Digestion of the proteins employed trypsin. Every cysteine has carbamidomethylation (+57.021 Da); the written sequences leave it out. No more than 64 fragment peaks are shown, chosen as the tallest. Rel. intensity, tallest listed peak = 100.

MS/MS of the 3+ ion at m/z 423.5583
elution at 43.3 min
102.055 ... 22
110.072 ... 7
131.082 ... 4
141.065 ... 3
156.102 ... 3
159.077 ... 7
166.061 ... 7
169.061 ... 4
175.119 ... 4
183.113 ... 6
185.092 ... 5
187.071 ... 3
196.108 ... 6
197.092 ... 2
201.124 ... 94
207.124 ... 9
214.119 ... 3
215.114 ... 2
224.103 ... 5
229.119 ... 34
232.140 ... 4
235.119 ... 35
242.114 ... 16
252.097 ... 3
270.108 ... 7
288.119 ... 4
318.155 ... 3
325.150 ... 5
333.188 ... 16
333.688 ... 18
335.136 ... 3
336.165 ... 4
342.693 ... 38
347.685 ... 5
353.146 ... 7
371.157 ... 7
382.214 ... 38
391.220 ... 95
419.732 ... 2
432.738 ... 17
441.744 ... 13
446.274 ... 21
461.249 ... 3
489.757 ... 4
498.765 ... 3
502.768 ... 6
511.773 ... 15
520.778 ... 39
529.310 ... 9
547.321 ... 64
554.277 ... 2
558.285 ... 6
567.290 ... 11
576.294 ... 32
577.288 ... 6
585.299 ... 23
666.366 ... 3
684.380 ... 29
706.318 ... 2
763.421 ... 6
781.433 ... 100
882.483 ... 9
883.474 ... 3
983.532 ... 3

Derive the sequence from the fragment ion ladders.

The precursor is at m/z 423.5583, its charge is 3+, and its neutral mass is 1267.653 Da.

y series, C-terminal end first, starting from the mass of water plus a proton (19.018):
y1 175.119: +156.101 = R
y2 232.140: +57.021 = G
y3 333.188: +101.048 = T
y4 446.274: +113.086 = L/I
y5 547.321: +101.047 = T
y6 684.380: +137.059 = H
y7 781.433: +97.053 = P
y8 882.483: +101.050 = T
y9 983.532: +101.049 = T
Final y -> MH+: 285.13 = a gap that may be E + R, or V + W (this step gives no order)

Sequence with mass gaps: (285.13 Da)TTPHTLTGR. I and L are not distinguished.

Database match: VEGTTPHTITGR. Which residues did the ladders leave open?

The gap of 285.13 is VEG, calculated 285.132.
Whole peptide: calculated 1267.652 Da, measured 1267.653.

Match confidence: 0.99
Peaks accounted for: 102.06 Imm-E; 110.07 Imm-H; 131.08 int(GT-CO); 141.07 int(GT-H2O); 159.08 int(GT); 169.06 int(EG-H2O); 175.12 y(1); 187.07 int(EG); 201.12 a(2); 207.12 int(PH-CO); 215.11 y(2)-NH3; 229.12 b(2); 232.14 y(2); 235.12 int(PH); 270.11 int(EGT-H2O); 288.12 int(EGT); 318.16 int(TPH-H2O); 333.19 y(3); 333.69 y(6)-H2O^2; 336.17 int(TPH); 342.69 y(6)^2; 382.21 y(7)-H2O^2; 391.22 y(7)^2; 432.74 y(8)-H2O^2; 441.74 y(8)^2; 446.27 y(4); 511.77 y(10)-H2O^2; 520.78 y(10)^2; 529.31 y(5)-H2O; 547.32 y(5); 576.29 y(11)-H2O^2; 666.37 y(6)-H2O; 684.38 y(6); 763.42 y(7)-H2O; 781.43 y(7); 882.48 y(8); 983.53 y(9)